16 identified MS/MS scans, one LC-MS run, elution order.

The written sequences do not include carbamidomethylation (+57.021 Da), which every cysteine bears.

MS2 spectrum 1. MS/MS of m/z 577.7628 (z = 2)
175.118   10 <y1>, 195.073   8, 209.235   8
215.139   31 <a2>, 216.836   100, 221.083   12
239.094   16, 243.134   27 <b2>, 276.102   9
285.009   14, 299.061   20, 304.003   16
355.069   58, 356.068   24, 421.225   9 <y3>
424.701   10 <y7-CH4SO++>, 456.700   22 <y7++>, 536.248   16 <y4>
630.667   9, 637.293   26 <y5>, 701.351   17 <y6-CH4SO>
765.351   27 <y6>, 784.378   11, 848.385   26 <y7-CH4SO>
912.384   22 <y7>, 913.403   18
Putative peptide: IEM(ox)QTDM(ox)VR (99%)

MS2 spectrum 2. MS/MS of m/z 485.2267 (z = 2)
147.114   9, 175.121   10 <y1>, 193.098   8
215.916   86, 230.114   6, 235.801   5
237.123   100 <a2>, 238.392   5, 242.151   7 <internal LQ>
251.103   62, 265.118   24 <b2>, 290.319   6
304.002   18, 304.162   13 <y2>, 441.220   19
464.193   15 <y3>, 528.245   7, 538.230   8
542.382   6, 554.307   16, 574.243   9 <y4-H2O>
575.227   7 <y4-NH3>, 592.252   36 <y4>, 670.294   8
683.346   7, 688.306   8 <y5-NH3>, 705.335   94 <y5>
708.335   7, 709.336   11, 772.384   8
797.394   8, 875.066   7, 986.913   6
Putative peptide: TYLQCER (99%)

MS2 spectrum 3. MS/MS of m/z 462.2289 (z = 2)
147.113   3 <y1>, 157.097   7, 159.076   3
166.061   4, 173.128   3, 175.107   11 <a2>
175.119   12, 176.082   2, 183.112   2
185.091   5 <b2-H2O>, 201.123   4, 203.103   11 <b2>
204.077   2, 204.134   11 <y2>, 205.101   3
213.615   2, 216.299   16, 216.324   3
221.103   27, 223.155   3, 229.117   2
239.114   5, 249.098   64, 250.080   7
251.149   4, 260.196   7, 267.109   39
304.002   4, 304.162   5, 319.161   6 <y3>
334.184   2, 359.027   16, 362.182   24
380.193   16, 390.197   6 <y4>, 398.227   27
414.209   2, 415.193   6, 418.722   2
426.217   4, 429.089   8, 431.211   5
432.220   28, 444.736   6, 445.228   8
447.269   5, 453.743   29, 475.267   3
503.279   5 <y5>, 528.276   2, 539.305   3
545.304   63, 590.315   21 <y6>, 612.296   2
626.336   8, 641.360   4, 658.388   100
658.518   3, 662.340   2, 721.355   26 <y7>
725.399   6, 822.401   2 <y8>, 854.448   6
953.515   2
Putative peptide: TTMSLADGK (90%)
Likely co-fragmented peptide: AGSNTVEVSIHNR, charge 3, m/z 461.90; its peaks: 175.119 y1; 426.217 y3; 539.305 y4; 626.336 y5; 854.448 y7; 953.515 y8

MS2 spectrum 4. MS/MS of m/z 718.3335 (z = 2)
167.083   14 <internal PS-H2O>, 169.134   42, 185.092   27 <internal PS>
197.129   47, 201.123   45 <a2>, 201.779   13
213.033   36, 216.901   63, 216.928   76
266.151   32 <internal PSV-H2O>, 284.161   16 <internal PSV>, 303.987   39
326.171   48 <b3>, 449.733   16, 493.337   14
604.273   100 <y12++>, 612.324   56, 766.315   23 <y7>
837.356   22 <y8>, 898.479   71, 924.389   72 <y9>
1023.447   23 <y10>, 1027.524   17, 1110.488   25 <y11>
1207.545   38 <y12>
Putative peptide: DIPSVSASDSSQDK (90%)

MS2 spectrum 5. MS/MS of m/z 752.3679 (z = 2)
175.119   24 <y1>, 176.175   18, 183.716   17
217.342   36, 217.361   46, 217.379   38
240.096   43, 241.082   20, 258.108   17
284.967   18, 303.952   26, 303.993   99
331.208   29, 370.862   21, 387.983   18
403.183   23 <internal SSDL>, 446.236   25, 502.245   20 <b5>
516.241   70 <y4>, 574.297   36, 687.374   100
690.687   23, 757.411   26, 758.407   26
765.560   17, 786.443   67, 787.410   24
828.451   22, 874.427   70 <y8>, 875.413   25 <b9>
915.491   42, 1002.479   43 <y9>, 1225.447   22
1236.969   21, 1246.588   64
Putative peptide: VSSDLQSTGLPEDR (90%)
Likely co-fragmented peptide: EQSDEEVLQDGVR, charge 2, m/z 752.35; its peaks: 258.108 b2; 331.208 y3; 446.236 y4; 574.297 y5; 687.374 y6; 786.443 y7; 915.491 y8; 1246.588 y11

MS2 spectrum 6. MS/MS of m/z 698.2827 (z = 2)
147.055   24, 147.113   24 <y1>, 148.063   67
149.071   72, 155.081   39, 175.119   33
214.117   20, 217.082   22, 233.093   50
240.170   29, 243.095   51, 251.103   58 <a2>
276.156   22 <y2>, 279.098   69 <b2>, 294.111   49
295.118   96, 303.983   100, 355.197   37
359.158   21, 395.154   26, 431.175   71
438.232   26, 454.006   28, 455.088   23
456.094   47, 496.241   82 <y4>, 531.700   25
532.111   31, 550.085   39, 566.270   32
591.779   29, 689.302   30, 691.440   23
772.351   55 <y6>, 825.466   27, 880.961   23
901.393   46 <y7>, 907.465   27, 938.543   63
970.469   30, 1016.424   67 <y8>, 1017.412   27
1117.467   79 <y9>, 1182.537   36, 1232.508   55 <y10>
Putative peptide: YDTDEFEGYEK (99%)

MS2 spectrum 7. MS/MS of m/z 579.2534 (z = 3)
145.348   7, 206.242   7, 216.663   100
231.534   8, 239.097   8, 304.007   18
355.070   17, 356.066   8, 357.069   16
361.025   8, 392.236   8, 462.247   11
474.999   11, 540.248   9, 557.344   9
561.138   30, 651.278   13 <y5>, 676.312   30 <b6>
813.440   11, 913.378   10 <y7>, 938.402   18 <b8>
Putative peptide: RMTGTEFDFAEM(ox)ER (90%)

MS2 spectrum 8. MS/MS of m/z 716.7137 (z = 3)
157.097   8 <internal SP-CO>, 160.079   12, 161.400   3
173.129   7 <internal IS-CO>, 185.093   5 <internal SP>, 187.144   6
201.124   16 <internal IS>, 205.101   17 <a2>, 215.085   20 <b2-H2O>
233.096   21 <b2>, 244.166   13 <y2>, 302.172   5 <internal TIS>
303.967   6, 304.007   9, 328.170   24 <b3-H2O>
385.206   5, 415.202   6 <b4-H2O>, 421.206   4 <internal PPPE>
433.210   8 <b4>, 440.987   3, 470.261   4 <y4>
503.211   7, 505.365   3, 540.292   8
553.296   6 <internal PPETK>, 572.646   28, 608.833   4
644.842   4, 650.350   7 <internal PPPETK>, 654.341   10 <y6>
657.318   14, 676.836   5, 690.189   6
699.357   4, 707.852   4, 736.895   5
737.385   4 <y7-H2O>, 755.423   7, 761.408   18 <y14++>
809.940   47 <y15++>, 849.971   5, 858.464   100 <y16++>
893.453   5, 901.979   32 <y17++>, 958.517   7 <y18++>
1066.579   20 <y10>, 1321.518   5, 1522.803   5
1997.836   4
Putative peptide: MTISPPPETKPTLTPSPEPK (90%)

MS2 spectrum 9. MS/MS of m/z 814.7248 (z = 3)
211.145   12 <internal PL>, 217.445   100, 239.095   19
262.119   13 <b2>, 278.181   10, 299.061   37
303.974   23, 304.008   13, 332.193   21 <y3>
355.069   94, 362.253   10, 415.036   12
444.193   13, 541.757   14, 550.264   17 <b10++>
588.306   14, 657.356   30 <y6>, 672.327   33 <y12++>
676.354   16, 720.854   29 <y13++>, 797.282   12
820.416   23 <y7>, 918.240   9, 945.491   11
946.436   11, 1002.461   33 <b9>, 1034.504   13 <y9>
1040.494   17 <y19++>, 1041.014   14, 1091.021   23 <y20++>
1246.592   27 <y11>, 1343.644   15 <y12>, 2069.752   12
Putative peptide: FNTDAERPAPPPDVDYPLDGQK (90%)

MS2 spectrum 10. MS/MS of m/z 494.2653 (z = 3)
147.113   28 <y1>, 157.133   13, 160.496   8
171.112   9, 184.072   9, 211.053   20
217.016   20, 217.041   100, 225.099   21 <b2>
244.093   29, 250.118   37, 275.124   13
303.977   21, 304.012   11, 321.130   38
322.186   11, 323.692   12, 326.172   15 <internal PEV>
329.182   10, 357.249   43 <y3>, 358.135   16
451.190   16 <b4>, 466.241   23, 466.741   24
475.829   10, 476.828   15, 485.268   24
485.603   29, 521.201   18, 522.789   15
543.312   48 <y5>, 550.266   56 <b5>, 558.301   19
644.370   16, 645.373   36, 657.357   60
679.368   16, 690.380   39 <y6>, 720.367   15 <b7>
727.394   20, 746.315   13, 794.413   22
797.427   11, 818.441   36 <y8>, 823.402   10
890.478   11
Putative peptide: SHPEVIGAFGEPIK (99%)
Likely co-fragmented peptide: DQNYPGAIAIHHPNVAEK, charge 4, m/z 494.25; its peaks: 244.093 b2; 358.135 b3; 521.201 b4; 657.357 y6; 746.315 b7; 794.413 y7

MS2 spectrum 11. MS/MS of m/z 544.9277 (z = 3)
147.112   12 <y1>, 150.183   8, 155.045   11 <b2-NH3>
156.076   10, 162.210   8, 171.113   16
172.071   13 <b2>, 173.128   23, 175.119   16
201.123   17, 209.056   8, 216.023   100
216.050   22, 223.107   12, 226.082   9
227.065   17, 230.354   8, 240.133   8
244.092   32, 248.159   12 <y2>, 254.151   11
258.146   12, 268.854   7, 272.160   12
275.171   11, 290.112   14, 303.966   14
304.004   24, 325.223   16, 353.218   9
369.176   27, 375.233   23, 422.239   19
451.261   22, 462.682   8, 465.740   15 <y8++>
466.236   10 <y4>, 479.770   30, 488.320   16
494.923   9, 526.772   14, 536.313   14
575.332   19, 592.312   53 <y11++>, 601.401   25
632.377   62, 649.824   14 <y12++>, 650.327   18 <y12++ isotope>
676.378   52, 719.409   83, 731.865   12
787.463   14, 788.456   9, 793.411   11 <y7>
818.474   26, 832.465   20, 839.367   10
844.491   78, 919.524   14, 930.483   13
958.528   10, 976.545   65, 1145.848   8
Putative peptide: GNYDGPVHDVISMTK (90%)
Likely co-fragmented peptide: IGTVSPLFQK, charge 2, m/z 545.32; its peaks: 171.113 b2; 272.160 b3; 275.171 y2; 422.239 y3; 632.377 y5; 719.409 y6; 818.474 y7; 919.524 y8; 976.545 y9

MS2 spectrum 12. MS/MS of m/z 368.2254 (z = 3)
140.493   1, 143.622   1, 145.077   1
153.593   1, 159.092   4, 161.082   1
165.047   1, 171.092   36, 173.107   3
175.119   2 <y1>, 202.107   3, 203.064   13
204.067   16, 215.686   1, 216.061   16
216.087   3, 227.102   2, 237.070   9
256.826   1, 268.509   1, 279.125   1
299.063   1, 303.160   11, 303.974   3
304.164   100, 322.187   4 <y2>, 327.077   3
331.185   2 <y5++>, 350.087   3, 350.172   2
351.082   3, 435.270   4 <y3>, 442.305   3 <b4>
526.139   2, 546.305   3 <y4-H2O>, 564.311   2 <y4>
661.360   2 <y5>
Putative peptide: KVTIPELFR (90%)

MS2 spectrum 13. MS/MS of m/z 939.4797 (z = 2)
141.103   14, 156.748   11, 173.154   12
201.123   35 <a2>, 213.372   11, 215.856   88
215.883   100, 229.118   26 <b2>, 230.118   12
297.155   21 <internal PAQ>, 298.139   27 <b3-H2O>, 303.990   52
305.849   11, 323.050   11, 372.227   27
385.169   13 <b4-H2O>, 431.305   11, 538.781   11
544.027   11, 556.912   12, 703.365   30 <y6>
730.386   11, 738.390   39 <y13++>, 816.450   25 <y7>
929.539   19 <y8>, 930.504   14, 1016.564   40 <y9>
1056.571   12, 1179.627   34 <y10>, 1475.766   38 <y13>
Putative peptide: DLSSPAQYSLIEQDAIK (90%)

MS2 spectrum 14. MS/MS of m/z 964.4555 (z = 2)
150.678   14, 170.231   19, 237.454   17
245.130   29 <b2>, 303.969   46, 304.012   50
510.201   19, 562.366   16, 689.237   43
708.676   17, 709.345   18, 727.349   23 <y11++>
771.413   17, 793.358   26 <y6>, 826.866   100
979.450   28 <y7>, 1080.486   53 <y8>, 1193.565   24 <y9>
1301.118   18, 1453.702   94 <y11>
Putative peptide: LMTEPYLTWCQQTTR (90%)

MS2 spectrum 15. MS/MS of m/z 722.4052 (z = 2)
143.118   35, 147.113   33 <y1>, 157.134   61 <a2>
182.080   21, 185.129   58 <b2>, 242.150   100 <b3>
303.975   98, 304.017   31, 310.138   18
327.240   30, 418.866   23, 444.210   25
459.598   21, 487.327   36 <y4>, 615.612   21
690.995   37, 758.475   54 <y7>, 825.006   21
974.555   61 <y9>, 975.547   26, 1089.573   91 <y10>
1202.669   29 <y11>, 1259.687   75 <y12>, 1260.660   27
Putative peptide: ALGLDSESAILNLK (99%)

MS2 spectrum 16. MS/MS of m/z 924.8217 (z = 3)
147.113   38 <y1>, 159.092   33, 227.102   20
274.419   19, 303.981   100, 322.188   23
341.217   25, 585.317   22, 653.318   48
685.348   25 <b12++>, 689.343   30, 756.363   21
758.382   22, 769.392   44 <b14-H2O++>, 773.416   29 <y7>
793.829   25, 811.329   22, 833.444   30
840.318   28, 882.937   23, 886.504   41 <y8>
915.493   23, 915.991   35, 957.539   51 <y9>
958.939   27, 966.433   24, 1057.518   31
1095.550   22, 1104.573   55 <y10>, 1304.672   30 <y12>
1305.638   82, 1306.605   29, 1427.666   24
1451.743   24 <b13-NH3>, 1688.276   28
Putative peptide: QLEDTIRPDTSLVSIM(ox)AINNEIGVK (90%)

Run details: The biological material was derived from Danio rerio. enzyme=trypsin. Instrument: Q Exactive HF (fragmentation by HCD).